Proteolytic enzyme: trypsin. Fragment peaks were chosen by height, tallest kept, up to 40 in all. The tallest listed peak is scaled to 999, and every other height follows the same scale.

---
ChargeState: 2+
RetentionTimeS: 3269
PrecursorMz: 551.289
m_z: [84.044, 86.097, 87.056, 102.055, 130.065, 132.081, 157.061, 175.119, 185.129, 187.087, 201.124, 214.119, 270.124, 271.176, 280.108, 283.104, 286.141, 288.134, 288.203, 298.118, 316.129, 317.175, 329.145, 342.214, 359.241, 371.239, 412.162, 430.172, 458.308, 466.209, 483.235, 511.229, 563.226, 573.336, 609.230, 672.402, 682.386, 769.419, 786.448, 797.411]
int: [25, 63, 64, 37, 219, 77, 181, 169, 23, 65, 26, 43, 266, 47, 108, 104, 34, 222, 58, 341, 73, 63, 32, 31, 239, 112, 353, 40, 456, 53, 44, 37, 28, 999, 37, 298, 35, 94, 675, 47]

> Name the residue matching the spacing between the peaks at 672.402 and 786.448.
The step is 114.046; asparagine (N) has residue mass 114.043 and matches it.

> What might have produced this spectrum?
  EWNVDVALR 99%

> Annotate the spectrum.
y1 175.119; y2 288.203; y3 359.241; y4 458.308; y5 573.336; y6 672.402; y7 786.448; b2 316.129; b3 430.172; y2-NH3 271.176; y3-NH3 342.214; y7-NH3 769.419; b2-H2O 298.118; b3-H2O 412.162; b4-H2O 511.229; a1 102.055; a2 288.134; int AL 185.129; int NV 214.119; int DVA 286.141; int NVD 329.145; imm(E-H2O) 84.044; imm(L/I) 86.097; imm(N) 87.056

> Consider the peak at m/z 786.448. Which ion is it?
The ion observed at m/z 786.448 is y7. It represents the last 7 residues (NVDVALR), charge 1+.

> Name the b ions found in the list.
b2 and b3.